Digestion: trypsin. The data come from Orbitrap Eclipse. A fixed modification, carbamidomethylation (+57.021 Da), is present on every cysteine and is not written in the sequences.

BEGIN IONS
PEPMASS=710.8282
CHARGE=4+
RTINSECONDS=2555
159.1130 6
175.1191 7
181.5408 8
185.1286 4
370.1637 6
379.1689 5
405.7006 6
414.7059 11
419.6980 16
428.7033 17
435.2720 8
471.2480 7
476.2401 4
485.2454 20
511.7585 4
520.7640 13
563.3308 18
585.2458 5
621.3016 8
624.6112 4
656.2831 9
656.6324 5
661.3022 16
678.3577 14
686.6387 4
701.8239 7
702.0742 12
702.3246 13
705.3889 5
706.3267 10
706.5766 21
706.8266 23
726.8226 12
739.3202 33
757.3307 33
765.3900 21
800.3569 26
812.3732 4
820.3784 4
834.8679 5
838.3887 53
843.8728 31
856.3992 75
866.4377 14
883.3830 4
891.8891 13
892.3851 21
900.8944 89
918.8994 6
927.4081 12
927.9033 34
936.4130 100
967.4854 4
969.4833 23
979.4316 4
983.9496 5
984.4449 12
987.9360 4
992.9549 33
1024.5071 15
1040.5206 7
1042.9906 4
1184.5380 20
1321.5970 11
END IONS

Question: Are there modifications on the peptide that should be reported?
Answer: The answer is no.

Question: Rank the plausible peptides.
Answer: SVCHTATVIANSFMHCGTTSDQFLR
Reliability: 99%

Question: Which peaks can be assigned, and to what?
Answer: 175.1191 is y1, 435.2720 is y3, 563.3308 is y4, 678.3577 is y5, 765.3900 is y6, 866.4377 is y7, 967.4854 is y8, 1024.5071 is y9, 1184.5380 is y10, 1321.5970 is y11, 661.3022 is y11++, 726.8226 is y12++, 800.3569 is y13++, 843.8728 is y14++, 900.8944 is y15++, 936.4130 is y16++, 624.6112 is y16+++, 992.9549 is y17++, 585.2458 is b5, 656.2831 is b6, 757.3307 is b7, 379.1689 is b7++, 856.3992 is b8, 428.7033 is b8++, 969.4833 is b9, 485.2454 is b9++, 1040.5206 is b10, 520.7640 is b10++, 621.3016 is b12++, 987.9360 is b18++, 834.8679 is y14-H2O++, 891.8891 is y15-H2O++, 892.3851 is y15-NH3++, 927.4081 is y16-H2O++, 927.9033 is y16-NH3++, 983.9496 is y17-H2O++, 984.4449 is y17-NH3++, 739.3202 is b7-H2O, 370.1637 is b7-H2O++, 838.3887 is b8-H2O, 419.6980 is b8-H2O++, 476.2401 is b9-H2O++, 511.7585 is b10-H2O++, 820.3784 is b15-NH3++, 979.4316 is b18-NH3++, 159.1130 is a2, 706.3267 is precursor-H2O++++, 706.5766 is precursor-NH3++++, 185.1286 is IA internal, 706.8266 is precursor-NH3++++ iso1

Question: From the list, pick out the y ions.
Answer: y1, y3, y4, y5, y6, y7, y8, y9, y10, y11, y12, y13, y14, y15, y16 and y17.

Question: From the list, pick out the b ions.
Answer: b5, b6, b7, b8, b9, b10, b12 and b18.